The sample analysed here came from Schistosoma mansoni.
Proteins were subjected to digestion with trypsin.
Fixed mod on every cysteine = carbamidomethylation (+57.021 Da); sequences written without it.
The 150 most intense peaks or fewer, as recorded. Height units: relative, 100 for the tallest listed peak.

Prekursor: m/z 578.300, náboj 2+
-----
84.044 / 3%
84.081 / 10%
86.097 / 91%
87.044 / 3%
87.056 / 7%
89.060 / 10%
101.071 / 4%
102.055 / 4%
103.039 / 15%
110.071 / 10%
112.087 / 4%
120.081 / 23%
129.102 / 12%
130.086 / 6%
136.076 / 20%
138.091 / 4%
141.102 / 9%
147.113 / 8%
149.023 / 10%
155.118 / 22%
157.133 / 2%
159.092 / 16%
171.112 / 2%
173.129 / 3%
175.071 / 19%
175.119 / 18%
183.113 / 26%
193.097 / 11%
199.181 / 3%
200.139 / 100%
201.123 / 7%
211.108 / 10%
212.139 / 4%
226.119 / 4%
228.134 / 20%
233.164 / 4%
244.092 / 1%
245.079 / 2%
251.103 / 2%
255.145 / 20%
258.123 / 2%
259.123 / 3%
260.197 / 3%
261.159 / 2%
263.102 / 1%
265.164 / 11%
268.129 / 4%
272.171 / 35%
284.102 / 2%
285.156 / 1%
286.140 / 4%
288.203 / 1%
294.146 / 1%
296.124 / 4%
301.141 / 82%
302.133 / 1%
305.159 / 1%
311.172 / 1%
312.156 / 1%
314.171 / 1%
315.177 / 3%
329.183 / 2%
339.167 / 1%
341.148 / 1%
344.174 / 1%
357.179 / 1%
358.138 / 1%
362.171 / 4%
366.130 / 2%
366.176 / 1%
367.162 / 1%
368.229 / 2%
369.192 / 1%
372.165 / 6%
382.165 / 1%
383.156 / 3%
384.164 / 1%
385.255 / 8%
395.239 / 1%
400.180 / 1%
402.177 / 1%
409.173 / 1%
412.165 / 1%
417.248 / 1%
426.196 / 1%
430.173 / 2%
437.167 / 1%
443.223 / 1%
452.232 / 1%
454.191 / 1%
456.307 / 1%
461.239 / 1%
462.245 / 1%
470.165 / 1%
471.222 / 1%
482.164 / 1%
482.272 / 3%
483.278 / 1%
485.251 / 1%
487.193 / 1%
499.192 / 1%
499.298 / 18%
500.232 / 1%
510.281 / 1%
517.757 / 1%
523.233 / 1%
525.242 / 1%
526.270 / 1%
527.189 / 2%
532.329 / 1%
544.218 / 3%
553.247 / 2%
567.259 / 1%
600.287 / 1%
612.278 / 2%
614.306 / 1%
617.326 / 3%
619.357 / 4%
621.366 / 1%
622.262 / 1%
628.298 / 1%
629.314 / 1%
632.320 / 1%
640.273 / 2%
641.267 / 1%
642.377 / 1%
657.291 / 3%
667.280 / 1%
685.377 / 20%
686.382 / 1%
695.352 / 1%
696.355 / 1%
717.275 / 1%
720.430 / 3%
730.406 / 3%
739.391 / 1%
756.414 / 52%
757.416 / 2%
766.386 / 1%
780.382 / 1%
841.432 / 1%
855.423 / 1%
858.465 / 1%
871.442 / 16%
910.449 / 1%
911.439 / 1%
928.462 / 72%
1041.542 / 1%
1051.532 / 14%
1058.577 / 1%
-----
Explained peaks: 86.097 = imm(L/I), 87.056 = a1+, 112.087 = imm(R-NH3), 159.092 = imm(W), 171.112 = int(LG), 175.119 = y1+, 200.139 = a2+, 211.108 = b2-NH3+, 228.134 = b2+, 244.092 = int(GDA), 255.145 = y2-NH3+, 258.123 = int(AW), 268.129 = b3-NH3+, 272.171 = y2+, 285.156 = b3+, 286.140 = int(LGD), 357.179 = int(LGDA), 368.229 = y3-NH3+, 372.165 = int(AWN), 383.156 = b4-NH3+, 384.164 = b4-NH3+ 13C, 385.255 = y3+, 400.180 = b4+, 430.173 = int(GDAW), 443.223 = a5+, 454.191 = b5-NH3+, 471.222 = b5+, 482.272 = y4-NH3+, 483.278 = y4-NH3+ 13C, 485.251 = int(AWNI), 487.193 = int(DAWN), 499.298 = y4+, 640.273 = b6-NH3+, 685.377 = y5+, 686.382 = y5+ 13C, 739.391 = y6-NH3+, 756.414 = y6+, 757.416 = y6+ 13C, 871.442 = y7+, 910.449 = y8-H2O+, 911.439 = y8-NH3+, 928.462 = y8+, 1041.542 = y9+
Match: NLGDAWNIPR
Estimated confidence: 99%
Could also be: none close
Modifications: none
Chemical formula: C51H78N16O15
Share of listed intensity explained: 55%
Bonds covered: 9 of 9
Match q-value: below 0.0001
Measured neutral mass: 1154.585 Da
Residues whose order the peaks leave open: none